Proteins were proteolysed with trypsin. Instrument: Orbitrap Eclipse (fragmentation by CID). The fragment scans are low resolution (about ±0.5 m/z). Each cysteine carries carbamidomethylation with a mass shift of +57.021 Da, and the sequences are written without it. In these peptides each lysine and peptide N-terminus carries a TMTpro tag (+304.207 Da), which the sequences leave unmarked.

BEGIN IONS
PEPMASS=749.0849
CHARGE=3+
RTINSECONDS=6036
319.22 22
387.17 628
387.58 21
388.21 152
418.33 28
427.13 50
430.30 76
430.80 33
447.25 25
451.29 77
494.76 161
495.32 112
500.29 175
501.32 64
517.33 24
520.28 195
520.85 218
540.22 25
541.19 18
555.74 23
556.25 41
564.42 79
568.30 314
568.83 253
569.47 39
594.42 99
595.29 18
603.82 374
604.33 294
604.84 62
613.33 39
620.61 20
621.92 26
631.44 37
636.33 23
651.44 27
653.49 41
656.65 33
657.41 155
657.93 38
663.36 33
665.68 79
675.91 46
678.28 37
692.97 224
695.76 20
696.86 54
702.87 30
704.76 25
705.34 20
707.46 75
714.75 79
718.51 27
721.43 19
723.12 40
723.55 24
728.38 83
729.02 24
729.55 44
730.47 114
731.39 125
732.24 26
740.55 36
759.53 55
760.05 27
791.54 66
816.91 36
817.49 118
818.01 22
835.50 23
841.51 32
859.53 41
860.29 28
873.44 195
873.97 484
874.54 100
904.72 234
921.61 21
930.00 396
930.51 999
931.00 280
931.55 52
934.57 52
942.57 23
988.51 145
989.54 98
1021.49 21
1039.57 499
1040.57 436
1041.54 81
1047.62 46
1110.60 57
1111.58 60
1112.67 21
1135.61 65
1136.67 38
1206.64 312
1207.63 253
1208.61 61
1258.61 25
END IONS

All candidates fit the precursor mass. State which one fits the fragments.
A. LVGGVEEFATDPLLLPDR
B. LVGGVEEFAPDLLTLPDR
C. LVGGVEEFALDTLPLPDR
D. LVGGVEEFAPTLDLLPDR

(D)

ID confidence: confident
Ion assignments: y3 387.17; b1 418.33; b7^2+ 494.76; y4 500.29; y4 isotope 501.32; b2 517.33; y9^2+ 520.28; b8^2+ 568.30; b9^2+ 603.82; y5 613.33; b4 631.44; b11^2+ 702.87; y6 728.38; b5 730.47; b13^2+ 816.91; b6 859.53; b14^2+ 873.97; b15^2+ 930.51; y8 942.57; b7 988.51; b7 isotope 989.54; y9 1039.57; y10 1110.60; b8 1135.61; b8 isotope 1136.67; b9 1206.64; b9 isotope 1207.63